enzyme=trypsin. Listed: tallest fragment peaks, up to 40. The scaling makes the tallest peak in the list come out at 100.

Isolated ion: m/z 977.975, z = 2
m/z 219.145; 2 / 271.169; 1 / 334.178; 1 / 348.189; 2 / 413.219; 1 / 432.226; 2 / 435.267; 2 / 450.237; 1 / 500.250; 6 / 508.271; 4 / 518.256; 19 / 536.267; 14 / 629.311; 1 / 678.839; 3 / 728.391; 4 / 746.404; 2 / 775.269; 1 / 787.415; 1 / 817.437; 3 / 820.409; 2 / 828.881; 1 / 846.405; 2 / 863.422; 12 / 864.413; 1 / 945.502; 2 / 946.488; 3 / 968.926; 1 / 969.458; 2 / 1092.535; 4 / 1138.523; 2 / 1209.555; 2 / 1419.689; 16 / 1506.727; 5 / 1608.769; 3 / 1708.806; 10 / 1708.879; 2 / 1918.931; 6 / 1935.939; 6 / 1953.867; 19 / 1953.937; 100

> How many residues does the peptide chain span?
Number of residues: 17.

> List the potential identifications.
  FVTTSPIAQM[Oxidation]PDSEFIR (secure, 99%)

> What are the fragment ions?
a2 (219.145), b3 (348.189), y3 (435.267), a5 (508.271), b5-H2O (518.256), b5 (536.267), b7-H2O (728.391), b7 (746.404), b8 (817.437), y7-NH3 (846.405), y7 (863.422), b9 (945.502), precursor-NH3 2+ (969.458), b10 (1092.535), y9 (1138.523), y10 (1209.555), y12 (1419.689), y13 (1506.727), y15 (1708.806)

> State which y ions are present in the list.
y3, y7, y9, y10, y12, y13 and y15.

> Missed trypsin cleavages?
No, none.

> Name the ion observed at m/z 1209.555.
mz=1209.555; ion=y10; description=the last 10 residues (AQMPDSEFIR), charge 1+

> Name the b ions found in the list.
b3, b5, b7, b8, b9 and b10.